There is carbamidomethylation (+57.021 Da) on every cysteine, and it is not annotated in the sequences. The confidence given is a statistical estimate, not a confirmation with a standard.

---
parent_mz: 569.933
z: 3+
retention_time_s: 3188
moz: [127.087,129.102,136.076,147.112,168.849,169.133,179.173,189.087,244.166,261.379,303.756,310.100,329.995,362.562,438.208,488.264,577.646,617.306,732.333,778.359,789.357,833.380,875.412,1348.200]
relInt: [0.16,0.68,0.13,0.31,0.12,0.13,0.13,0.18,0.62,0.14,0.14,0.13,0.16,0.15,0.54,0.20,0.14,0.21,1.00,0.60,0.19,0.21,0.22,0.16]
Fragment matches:
b6: 732.333
y1-H2O: 129.102
y7: 778.359
y8^2+: 438.208
y1: 147.112
y8: 875.412
b5: 617.306
b7: 833.380
b4: 488.264
Putative IDs:
- RMTVEDTPSGEEQTK (fairly high, 90%)
Monoisotopic mass: 1706.7781 Da
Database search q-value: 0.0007
Order not fixed by the main ion series: R1-V4, S9-T14

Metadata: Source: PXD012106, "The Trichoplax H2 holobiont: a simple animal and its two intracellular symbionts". Sample source (organism): Trichoplax sp. H2. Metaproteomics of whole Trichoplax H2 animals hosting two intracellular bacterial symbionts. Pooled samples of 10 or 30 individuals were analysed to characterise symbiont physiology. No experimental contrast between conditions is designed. Conditions of this sample: material: whole animals. The peptides result from digestion with trypsin. Measured on Q Exactive (HCD).